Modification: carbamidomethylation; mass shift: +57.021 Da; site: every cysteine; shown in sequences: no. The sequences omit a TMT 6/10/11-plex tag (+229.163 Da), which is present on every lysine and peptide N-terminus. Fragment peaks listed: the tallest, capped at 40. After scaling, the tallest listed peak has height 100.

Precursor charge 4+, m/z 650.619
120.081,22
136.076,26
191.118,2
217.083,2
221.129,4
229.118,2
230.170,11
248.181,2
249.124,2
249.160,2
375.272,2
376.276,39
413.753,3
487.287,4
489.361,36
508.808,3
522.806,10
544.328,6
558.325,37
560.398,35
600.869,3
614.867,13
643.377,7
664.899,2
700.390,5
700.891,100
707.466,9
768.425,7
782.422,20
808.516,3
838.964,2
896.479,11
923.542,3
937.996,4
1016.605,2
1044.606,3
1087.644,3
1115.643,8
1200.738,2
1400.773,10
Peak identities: imm F = 120.081, imm Y = 136.076, int. DT = 217.083, int. TF-CO = 221.129, int. LD = 229.118, cleaved tag = 230.170, int. TF = 249.124, y(1) = 376.276, b(5) 2+ = 413.753, b(6) 2+ = 487.287, y(2) = 489.361, b(7) 2+ = 522.806, b(8) 2+ = 558.325, y(3) = 560.398, b(9) 2+ = 614.867, b(10) 2+ = 643.377, b(11) 2+ = 700.891, y(4) = 707.466, b(12) 2+ = 782.422, y(5) = 808.516, b(13) 2+ = 838.964, b(14) 2+ = 896.479, y(6) = 923.542, b(15)-H2O 2+ = 937.996, a(7) = 1016.605, b(7) = 1044.606, a(8) = 1087.644, b(8) = 1115.643, b(11) = 1400.773
Shortlist:
#1 TRPLEFAAIGDYLDTFALK [99%]
Formula: C116[13C]8H193N25[15N]2O33; Theoretical neutral mass: 2598.4463 Da; Intensity explained: 92%; Precursor neutral mass: 2598.447 Da; Order not fixed by the main ion series: T1-E5

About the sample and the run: The origin of the sample is Homo sapiens. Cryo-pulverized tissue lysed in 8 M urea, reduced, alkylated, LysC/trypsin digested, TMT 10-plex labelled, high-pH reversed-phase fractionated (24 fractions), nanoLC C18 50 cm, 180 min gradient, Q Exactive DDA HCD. Experimental condition: material: lung tissue; clinical group: never-smoker lung adenocarcinoma without EGFR or ALK alteration; extract: tryptic peptides, high-pH reversed-phase fraction, global proteome; fraction: 14. Peptides were produced with trypsin as the protease. Instrument: Q Exactive (fragmentation by HCD).